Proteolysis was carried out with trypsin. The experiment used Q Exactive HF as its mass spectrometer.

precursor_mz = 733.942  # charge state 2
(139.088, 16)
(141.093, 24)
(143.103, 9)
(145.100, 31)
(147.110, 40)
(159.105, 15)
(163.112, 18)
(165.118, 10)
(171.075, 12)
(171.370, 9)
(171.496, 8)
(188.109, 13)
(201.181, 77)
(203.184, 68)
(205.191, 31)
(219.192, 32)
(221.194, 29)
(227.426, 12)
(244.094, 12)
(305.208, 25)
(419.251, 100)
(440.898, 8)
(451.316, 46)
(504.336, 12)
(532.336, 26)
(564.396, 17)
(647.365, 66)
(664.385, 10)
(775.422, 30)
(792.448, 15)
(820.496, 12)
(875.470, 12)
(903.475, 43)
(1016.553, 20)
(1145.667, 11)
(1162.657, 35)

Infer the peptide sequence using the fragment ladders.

The 2+ precursor at m/z 733.942 corresponds to a neutral mass of 1465.869 Da.

b ions read from the N-terminal end; the starting point is a proton (1.007):
b1 419.251: +418.244 = N with the terminal +304.21
b2 532.336: +113.085 = L/I
b3 647.365: +115.029 = D
b4 775.422: +128.057 = Q
b5 903.475: +128.053 = Q
b6 1016.553: +113.078 = L/I
Difference between MH+ less water and the last b ion: 432.31 = K(+304.21)

The peptide in the match is (+304.21)-NIDQQIK(+304.21), at 1465.871 Da by calculation. Caveat: nothing in these steps tells L from I.

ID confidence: high
Fragment assignments: 305.208 = whole tag, 419.251 = b1, 451.316 = y1, 504.336 = a2, 532.336 = b2, 564.396 = y2, 647.365 = b3, 775.422 = b4, 903.475 = b5, 1016.553 = b6